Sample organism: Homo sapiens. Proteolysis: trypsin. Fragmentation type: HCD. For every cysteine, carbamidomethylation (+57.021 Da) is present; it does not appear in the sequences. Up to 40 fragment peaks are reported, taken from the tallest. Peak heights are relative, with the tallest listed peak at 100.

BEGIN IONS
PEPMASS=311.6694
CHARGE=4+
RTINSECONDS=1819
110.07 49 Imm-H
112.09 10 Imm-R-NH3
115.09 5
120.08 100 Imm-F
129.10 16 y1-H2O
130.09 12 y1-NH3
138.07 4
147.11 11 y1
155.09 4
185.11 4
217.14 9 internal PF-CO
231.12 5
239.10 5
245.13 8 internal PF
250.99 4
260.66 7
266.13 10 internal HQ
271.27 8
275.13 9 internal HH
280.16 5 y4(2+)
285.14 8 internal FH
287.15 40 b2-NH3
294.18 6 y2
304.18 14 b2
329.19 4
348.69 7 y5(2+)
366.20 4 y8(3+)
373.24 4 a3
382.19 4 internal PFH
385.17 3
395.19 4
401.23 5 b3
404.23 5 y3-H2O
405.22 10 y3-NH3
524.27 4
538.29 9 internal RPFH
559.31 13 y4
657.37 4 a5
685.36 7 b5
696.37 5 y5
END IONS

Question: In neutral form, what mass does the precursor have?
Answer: Mass (neutral) 1242.648 Da, computed as (m/z − 1.00728) × 4.

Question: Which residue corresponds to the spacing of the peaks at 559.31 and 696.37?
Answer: For a gap of 137.06, the match is histidine (H), with residue mass 137.06.

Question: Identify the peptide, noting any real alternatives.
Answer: FRPFHHQFK (99%)

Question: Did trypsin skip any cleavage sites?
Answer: None present.

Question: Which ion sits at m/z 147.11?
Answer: At m/z 147.11: y1, corresponding to the last residue (K), charge 1+.

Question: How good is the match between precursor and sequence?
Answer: Theory gives m/z 311.6675; the error is then +6.0 ppm.

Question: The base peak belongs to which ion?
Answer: The peak at m/z 120.08 is the ion Imm-F, which here means the immonium ion of phenylalanine.